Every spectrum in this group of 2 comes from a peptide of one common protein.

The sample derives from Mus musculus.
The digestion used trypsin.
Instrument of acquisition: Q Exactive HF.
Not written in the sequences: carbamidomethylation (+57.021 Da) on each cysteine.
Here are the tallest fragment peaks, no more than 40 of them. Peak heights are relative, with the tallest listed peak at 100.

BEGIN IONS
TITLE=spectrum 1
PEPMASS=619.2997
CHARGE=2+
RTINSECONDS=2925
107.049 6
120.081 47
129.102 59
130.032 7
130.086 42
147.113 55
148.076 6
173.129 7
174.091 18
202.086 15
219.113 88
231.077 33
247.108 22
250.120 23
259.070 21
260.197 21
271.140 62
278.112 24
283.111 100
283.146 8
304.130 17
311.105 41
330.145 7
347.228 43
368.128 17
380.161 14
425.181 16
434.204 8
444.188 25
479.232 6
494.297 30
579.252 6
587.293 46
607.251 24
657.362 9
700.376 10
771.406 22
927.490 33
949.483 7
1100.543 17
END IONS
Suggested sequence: M[Oxidation]YGVNYFSIK
Posterior probability: 99%
Marked peaks:
ion	m/z
y1 +K	147.113
y2 +I	260.197
y3 +S	347.228
y4 +F	494.297
y5 +Y	657.362
y6 +N	771.406
y8 +GV	927.490
b2 +M[Oxidation]Y	311.105
b3 +G	368.128
y1-H2O	129.102
y1-NH3	130.086
b2-CH4SO	247.108
b3-CH4SO	304.130
a2	283.111
internal NY-CO	250.120
internal GVN	271.140
internal NY	278.112
internal NYF	425.181
internal YGVN	434.204
imm. F	120.081

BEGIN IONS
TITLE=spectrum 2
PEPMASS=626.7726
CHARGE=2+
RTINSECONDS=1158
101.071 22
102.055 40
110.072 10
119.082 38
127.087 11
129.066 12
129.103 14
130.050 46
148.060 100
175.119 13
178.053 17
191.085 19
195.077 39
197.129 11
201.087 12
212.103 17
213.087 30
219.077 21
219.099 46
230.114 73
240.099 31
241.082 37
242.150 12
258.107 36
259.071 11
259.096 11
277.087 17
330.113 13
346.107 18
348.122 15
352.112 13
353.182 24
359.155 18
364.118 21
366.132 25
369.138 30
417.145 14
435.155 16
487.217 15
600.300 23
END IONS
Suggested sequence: TQEQLASEM[Oxidation]AE
Posterior probability: 99%
Marked peaks:
ion	m/z
y1 +E	148.060
y2 +A	219.099
y3 +M[Oxidation]	366.132
b2 +TQ	230.114
b3 +E	359.155
b4 +Q	487.217
b5 +L	600.300
y1-H2O	130.050
y2-H2O	201.087
y3-H2O	348.122
b2-H2O	212.103
b2-NH3	213.087
internal QE-H2O	240.099
internal QL	242.150
internal QE	258.107
internal EM[Oxidation]	277.087
internal SEM[Oxidation]-H2O	346.107
internal SEM[Oxidation]	364.118
internal ASEM[Oxidation]	435.155
imm. Q	101.071
imm. E	102.055

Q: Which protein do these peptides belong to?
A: Moesin (Msn, P26041).

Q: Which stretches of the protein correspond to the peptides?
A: MYGVNYFSIK (200-209), TQEQLASEMAE (413-423).

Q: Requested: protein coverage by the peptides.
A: 21 of 577 residues, which is 4%.